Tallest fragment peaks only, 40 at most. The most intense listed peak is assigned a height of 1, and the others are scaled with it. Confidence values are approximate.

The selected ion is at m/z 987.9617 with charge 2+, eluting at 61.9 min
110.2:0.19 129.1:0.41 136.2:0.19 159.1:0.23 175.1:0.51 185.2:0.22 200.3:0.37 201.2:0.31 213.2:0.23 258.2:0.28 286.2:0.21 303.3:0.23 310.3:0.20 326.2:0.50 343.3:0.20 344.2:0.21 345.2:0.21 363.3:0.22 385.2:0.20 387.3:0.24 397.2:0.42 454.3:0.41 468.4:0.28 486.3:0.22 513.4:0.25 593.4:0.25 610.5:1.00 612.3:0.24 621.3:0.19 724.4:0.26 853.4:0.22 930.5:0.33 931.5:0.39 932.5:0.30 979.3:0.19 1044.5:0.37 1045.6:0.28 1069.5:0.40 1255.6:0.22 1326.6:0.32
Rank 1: EVDAAYAWSEENPPLQR (99%)
Mass error: -1.6 ppm
Backbone bonds with an ion: 11 of 16
Residues whose order the peaks leave open: E1-D3, S9-E10, P14-L15
Fragment assignments: y1 = 175.1; y2 = 303.3; y4 = 513.4; y5 = 610.5; y6 = 724.4; y7 = 853.4; y9 = 1069.5; y10 = 1255.6; y11 = 1326.6; b3 = 344.2; b5 = 486.3; y2-NH3 = 286.2; y5-NH3 = 593.4; b3-H2O = 326.2; b4-H2O = 397.2; b5-H2O = 468.4; a4 = 387.3; a6 = 621.3; p-H2O^2 = 979.3; immonium Y = 136.2; immonium W = 159.1

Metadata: Sample details: organism: Salmonella enterica serovar Typhimurium; material: cells; medium: M9CA medium with glucose. The digestion used trypsin. The measurements were made on Orbitrap Fusion Lumos. Fragments were measured at unit resolution, so match them within 0.5 m/z.